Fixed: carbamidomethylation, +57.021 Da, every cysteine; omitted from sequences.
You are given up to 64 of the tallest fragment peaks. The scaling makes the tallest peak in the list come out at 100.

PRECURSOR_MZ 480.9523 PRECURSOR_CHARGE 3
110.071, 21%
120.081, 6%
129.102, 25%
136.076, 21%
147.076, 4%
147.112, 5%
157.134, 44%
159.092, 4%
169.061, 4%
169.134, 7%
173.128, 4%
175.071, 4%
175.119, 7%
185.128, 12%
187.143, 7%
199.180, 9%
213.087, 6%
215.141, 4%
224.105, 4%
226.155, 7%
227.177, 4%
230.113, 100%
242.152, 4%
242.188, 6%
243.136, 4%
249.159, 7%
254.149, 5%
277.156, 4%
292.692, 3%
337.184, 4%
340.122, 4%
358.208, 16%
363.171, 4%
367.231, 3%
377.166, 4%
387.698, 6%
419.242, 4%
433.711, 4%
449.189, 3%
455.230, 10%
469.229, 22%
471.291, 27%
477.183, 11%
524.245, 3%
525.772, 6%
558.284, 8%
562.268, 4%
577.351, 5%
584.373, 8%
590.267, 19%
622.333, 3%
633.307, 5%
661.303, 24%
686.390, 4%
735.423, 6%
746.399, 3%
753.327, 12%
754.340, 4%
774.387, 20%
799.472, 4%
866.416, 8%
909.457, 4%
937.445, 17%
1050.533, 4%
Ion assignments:
y1-H2O+: 129.102
a2+: 147.076
y1+: 147.112
b2+: 175.071
y5+: 558.284
y11++: 577.351
y6+: 686.390
y7+: 799.472
Leading candidate: SSIAGLLLKPANEK
Reliability: 75%

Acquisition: Biological source: Bos taurus. Sample details: strain: Holstein; material: rumen epithelium. Proteins were proteolysed with trypsin. The fragmentation method was HCD, and the measurements were made on Q Exactive HF.